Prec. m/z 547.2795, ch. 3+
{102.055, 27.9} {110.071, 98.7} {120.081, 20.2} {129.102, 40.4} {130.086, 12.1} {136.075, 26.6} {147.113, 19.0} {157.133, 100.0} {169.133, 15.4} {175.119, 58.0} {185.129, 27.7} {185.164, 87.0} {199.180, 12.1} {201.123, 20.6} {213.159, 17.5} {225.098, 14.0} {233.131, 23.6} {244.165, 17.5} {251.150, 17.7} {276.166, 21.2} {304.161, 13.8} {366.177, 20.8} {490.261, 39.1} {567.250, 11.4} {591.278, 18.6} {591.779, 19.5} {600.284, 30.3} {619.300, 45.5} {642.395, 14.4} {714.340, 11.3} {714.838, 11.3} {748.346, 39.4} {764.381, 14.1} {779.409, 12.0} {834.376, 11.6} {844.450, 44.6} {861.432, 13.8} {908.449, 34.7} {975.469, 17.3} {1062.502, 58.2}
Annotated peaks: {"imm(H)": 110.07, "a2": 185.16, "y9": 1062.50, "y1": 175.12, "y5": 619.30, "y6": 748.35, "y4": 490.26, "y10(2+)": 600.28, "imm(E)": 102.06, "int. DLH": 366.18, "y10-18(2+) iso1": 591.78, "y10-18(2+)": 591.28, "int. LH": 251.15, "b2": 213.16, "y8": 975.47, "int. HS": 225.10, "y2": 304.16, "y7": 861.43, "b7": 779.41, "y12(2+) iso1": 714.84, "y12(2+)": 714.34}
Candidate: IVDLHSNIEESVER - 0.99
Modified residues: none
Chemical formula: C69H114N20O26
Explained intensity: 58%
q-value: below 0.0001
Species: Drosophila melanogaster
Neutral mass: 1638.817 Da

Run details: The analysed material came from Drosophila melanogaster. The peptides come from proteins digested with trypsin. Which instrument and fragmentation? Q Exactive and HCD.